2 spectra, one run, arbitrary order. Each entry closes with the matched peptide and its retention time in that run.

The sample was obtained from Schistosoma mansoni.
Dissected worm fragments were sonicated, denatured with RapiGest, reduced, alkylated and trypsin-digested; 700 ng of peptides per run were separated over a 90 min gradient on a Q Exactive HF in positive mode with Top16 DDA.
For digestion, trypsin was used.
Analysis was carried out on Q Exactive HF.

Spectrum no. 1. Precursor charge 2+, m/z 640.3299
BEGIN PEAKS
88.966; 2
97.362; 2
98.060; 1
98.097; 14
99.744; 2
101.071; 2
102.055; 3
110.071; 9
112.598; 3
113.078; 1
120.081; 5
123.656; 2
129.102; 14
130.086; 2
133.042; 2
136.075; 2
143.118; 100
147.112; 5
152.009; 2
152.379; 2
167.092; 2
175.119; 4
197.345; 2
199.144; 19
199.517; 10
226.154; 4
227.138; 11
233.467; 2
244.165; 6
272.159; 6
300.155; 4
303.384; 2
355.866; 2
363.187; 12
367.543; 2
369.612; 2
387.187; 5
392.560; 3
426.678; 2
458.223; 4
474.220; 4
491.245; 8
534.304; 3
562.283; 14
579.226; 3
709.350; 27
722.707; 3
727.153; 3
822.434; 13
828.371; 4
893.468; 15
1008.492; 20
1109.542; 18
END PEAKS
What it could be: {"(cam)-LTDAIFAQSEK": "high"}
Identified fragments:
m/z 101.071: imm(Q)
m/z 102.055: imm(E)
m/z 120.081: imm(F)
m/z 129.102: y1-H2O
m/z 130.086: y1-NH3
m/z 143.118: a1
m/z 147.112: y1
m/z 244.165: a2
m/z 272.159: b2
m/z 300.155: int. DAI
m/z 363.187: y3
m/z 387.187: b3
m/z 458.223: b4
m/z 474.220: y4-NH3
m/z 491.245: y4
m/z 562.283: y5
m/z 709.350: y6
m/z 822.434: y7
m/z 893.468: y8
m/z 1008.492: y9
m/z 1109.542: y10
RT: 46.5 min

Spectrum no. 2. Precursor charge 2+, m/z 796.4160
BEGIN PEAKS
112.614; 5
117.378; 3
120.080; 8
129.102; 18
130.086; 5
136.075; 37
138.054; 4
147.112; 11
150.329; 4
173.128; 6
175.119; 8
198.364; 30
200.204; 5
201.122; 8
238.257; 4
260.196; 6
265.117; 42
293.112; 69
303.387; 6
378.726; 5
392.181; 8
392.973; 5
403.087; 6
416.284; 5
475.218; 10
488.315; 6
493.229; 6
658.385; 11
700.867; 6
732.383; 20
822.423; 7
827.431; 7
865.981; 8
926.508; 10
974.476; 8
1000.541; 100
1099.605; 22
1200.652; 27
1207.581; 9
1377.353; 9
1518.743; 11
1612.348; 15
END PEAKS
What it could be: {"YEVTVGGLN(deam)NQGVLK": "high"}
Identified fragments:
m/z 129.102: y1-H2O
m/z 130.086: y1-NH3
m/z 136.075: imm(Y)
m/z 147.112: y1
m/z 173.128: int. VT-CO
m/z 201.122: int. VT
m/z 260.196: y2
m/z 265.117: a2
m/z 293.112: b2
m/z 392.181: b3
m/z 416.284: y4
m/z 475.218: b4-H2O
m/z 493.229: b4
m/z 658.385: y6
m/z 1000.541: y10
m/z 1099.605: y11
m/z 1200.652: y12
RT: 53.4 min